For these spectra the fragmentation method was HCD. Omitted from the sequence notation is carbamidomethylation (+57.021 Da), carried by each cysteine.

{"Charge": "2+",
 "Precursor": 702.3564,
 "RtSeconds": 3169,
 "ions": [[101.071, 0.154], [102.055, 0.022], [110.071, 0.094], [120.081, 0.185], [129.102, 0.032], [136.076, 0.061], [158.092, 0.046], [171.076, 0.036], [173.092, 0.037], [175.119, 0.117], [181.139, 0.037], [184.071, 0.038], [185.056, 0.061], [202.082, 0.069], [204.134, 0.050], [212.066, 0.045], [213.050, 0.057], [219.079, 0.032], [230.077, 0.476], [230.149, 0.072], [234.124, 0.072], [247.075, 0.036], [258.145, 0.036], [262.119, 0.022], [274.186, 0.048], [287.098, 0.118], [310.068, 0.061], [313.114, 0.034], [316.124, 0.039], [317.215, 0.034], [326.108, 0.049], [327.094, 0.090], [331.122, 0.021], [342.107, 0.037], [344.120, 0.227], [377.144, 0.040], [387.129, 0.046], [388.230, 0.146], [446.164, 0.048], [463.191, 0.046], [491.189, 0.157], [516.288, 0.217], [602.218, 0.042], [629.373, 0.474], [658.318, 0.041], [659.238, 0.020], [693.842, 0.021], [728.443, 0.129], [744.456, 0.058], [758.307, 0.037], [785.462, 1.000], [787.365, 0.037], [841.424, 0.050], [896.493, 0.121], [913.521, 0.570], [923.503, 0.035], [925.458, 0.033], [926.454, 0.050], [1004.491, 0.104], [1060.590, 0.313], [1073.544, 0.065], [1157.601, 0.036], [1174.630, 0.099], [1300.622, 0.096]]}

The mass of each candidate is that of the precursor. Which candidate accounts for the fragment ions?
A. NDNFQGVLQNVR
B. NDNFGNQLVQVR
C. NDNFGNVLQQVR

NDNFQGVLQNVR, listed as A. The b and y ion matches total 13 for A, 8 for B and 8 for C.

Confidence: 0.99
Explained peaks:
mz,ion
101.071,immonium Q
120.081,immonium F
158.092,y1-NH3
175.119,y1
202.082,a2
212.066,b2-H2O
213.050,b2-NH3
230.077,b2
234.124,internal NF-CO
262.119,internal NF
274.186,y2
316.124,a3
326.108,b3-H2O
327.094,b3-NH3
344.120,b3
377.144,internal DNF
388.230,y3
463.191,a4
491.189,b4
516.288,y4
602.218,b5-NH3
629.373,y5
659.238,b6-NH3
693.842,prec-NH3^2
728.443,y6
758.307,b7-NH3
785.462,y7
896.493,y8-NH3
913.521,y8
1060.590,y9
1157.601,y10-NH3
1174.630,y10